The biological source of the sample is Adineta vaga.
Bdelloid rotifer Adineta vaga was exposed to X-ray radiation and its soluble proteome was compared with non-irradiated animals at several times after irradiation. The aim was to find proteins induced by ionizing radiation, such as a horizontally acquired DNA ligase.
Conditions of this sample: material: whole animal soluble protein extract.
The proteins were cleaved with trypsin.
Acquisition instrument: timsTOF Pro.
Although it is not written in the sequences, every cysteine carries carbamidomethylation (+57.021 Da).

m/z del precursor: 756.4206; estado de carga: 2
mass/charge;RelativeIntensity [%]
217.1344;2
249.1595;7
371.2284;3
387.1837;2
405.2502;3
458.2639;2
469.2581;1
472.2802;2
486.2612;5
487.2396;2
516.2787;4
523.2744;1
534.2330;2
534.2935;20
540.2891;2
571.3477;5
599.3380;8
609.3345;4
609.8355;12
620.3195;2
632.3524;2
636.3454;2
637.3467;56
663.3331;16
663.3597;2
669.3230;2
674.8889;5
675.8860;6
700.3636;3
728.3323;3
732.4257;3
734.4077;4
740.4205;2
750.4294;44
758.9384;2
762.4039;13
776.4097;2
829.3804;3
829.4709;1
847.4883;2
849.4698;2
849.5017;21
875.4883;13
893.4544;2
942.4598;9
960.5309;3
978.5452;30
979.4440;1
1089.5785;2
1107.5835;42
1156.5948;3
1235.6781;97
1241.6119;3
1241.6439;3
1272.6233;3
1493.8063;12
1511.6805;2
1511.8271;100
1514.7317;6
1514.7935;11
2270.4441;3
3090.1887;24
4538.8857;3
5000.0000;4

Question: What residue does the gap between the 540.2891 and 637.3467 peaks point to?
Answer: For a gap of 97.0576, the match is proline (P), with residue mass 97.0528.

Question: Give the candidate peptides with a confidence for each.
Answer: {"YIKEEVLPAFFR": 0.99}

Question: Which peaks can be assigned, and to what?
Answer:
469.2581	y3
540.2891	y4
637.3467	y5
750.4294	y6
849.5017	y7
978.5452	y8
1107.5835	y9
1235.6781	y10
674.8889	y11++
405.2502	b3
534.2935	b4
663.3331	b5
762.4039	b6
875.4883	b7
620.3195	y5-NH3
960.5309	y8-H2O
1089.5785	y9-H2O
609.3345	y10-H2O++
609.8355	y10-NH3++
516.2787	b4-H2O
249.1595	a2
734.4077	a6
847.4883	a7
1511.8271	precursor
371.2284	IKE internal

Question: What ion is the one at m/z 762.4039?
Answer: The peak at m/z 762.4039 comes from b6, that is, the first 6 residues (YIKEEV), charge 1+.

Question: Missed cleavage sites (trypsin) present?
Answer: Missed sites: 1, after K3.